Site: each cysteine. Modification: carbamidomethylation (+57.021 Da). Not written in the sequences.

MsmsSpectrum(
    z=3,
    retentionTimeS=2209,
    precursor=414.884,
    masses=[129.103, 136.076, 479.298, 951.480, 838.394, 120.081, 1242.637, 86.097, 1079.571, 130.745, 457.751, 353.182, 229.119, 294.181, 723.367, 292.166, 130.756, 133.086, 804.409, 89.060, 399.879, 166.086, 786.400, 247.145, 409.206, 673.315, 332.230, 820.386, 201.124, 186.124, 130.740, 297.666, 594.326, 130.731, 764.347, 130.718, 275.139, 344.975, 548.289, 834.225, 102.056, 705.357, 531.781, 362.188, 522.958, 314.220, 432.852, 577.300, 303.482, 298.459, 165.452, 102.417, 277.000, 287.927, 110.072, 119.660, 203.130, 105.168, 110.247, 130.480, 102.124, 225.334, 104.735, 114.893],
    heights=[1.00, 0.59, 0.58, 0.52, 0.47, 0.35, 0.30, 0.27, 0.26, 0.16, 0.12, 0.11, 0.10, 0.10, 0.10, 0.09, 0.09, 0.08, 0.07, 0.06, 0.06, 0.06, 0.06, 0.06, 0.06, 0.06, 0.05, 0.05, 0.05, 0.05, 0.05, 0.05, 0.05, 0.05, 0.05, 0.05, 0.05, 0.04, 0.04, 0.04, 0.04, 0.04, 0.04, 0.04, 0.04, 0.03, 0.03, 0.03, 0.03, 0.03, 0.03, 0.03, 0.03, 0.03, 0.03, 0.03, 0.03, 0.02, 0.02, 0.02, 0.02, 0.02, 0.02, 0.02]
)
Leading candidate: YKIDEDGKKF, near certain, 99%
Elemental formula: C57H87N13O18 | Theoretical neutral mass: 1241.6292 Da | Cleavages seen: 8 of 9 | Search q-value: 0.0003 | Precursor neutral mass: 1241.630 Da | Order not shown by the fragments: G7-K8
Fragment assignments: 166.086 = y1, 294.181 = y2, 479.298 = y4, 594.326 = y5, 297.666 = y5^2+, 723.367 = y6, 362.188 = y6^2+, 838.394 = y7, 951.480 = y8, 1079.571 = y9, 292.166 = b2, 203.130 = b3^2+, 764.347 = b6, 577.300 = y5-NH3, 705.357 = y6-H2O, 353.182 = y6-H2O^2+, 820.386 = y7-H2O, 531.781 = y9-NH3^2+, 275.139 = b2-NH3, 409.206 = precursor-NH3^3+, 1242.637 = precursor, 186.124 = int(GK), 201.124 = int(ID-CO), 229.119 = int(ID), 314.220 = int(GKK), 86.097 = immonium L/I, 102.056 = immonium E, 120.081 = immonium F, 136.076 = immonium Y

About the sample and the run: Origin (species): Homo sapiens. Undigested sample; no protease applied. The measurements were made on Q Exactive HF.